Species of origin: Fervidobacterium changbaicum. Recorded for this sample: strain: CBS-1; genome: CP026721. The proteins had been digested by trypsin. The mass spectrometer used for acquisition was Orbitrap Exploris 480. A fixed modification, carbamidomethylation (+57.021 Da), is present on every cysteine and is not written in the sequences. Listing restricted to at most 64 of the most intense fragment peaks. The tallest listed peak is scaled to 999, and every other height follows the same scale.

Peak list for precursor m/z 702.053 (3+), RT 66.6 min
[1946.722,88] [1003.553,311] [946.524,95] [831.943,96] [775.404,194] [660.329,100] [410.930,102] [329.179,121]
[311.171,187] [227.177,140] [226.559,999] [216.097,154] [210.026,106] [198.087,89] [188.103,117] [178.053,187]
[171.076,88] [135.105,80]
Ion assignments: 188.103 [a2]; 198.087 [b2-H2O]; 216.097 [b2]; 311.171 [b3-H2O]; 329.179 [b3]; 775.404 [y15(2+)]; 831.943 [y16(2+)]; 946.524 [y9]; 1003.553 [y10]
Peptide: NTIIIMTSNIGGSDIVATRK
Chance of being right: 90%
Formula: C89H158N26O30S | Calculated mass: 2103.1358 Da | Cleavages seen: 6 of 19 | Measured neutral mass: 2103.137 Da